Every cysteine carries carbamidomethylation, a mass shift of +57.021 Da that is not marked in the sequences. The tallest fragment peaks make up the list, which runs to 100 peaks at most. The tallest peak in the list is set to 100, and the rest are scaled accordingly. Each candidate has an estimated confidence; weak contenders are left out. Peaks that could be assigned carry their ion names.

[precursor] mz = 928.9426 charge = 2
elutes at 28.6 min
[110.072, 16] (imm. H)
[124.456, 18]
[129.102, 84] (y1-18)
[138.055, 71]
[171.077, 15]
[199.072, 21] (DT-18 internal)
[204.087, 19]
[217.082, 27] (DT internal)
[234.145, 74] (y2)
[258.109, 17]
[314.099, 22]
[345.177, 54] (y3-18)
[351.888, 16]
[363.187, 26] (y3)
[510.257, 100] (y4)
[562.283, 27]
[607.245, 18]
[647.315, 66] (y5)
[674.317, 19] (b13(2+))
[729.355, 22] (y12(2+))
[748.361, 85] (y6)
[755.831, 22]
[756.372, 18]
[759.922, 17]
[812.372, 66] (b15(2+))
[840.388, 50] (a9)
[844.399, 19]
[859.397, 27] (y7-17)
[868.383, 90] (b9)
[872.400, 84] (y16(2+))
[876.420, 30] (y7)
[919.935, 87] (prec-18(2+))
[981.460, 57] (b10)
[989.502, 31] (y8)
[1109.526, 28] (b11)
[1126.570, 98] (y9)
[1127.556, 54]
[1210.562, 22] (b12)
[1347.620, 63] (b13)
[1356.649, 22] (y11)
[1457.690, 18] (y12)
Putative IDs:
1) IGGGDTTEHIQTHFESK: 50%
2) LGGGDTTEHIQTHFESK: 50%

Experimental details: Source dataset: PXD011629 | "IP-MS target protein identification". Sample details: material: SDS-PAGE gel band of immunoprecipitate; treatment: immunoprecipitation with monoclonal antibody; extract: antibody pull-down, in-gel digest. The peptides result from digestion with trypsin. The technique used to fragment the peptides was HCD.